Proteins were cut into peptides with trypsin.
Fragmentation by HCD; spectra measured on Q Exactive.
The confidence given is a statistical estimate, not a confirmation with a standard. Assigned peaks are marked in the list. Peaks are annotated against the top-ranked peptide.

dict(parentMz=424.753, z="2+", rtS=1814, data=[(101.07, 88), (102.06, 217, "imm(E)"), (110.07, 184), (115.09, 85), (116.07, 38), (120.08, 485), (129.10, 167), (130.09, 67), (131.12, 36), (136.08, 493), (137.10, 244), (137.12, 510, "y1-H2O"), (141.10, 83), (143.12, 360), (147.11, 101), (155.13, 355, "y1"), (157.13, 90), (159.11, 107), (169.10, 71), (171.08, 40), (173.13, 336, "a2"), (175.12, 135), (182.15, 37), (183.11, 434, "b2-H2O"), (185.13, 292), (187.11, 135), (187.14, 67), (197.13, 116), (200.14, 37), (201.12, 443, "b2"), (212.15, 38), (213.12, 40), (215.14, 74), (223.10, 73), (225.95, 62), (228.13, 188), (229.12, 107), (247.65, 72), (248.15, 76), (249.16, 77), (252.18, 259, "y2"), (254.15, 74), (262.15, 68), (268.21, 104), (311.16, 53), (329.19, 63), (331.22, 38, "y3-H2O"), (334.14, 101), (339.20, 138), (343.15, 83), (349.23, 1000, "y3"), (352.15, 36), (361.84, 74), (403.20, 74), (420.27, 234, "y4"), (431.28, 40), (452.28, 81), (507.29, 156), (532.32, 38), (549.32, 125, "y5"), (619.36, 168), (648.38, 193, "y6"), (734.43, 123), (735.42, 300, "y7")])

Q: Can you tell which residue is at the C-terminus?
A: Lysine, i.e. K.

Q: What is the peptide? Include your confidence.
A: LSVEAPPK[Label:13C(6)15N(2)] [near certain, 99%]

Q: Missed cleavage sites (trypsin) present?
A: None present.

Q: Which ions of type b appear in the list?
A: b2.

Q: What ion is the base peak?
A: That's y3 at m/z 349.23, in other words the last 3 residues (PPK), charge 1+.